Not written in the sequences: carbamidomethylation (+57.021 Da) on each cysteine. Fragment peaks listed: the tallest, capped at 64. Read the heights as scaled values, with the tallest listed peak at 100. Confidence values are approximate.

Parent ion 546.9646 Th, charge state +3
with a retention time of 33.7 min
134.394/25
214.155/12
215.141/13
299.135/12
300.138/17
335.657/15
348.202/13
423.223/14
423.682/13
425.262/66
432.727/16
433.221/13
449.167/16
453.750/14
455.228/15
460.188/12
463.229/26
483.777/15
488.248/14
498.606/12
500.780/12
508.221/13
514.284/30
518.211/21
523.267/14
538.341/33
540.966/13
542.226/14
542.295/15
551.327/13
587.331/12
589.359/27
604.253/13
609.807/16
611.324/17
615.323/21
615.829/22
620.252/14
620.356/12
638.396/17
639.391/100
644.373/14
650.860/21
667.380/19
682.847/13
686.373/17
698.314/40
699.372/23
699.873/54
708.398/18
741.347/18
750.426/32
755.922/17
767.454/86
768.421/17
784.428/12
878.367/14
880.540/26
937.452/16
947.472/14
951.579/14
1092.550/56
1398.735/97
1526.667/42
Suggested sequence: QLPAMM(ox)ALQTLHLR
Certainty: likely, 80%
Competing matches: QLPAM(ox)MALQTLHLR - unlikely, 20%
Measured neutral mass: 1637.872 Da
Ions assigned, taking the likeliest candidate: 425.262 = y3 | 538.341 = y4 | 639.391 = y5 | 767.454 = y6 | 880.540 = y7 | 951.579 = y8 | 615.323 = y10++ | 699.372 = y12++ | 755.922 = y13++ | 750.426 = y6-NH3 | 523.267 = b5-H2O | 741.347 = b7-H2O | 214.155 = a2 | 540.966 = prec-H2O+++ | 300.138 = int(PAM) | 518.211 = int(PAMM(ox)A) | 615.829 = y10++ isotope

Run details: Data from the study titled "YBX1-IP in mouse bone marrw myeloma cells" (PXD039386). Origin (species): Mus musculus. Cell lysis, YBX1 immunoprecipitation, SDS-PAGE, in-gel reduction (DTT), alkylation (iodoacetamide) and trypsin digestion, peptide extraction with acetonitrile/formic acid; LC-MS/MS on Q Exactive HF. The sample: material: bone marrow myeloma cells; treatment: immunoprecipitation with anti-YBX1 antibody; extract: YBX1 immunoprecipitate, in-gel trypsin digest. The proteins were cleaved with trypsin. Spectra from Q Exactive HF, fragmentation method CID.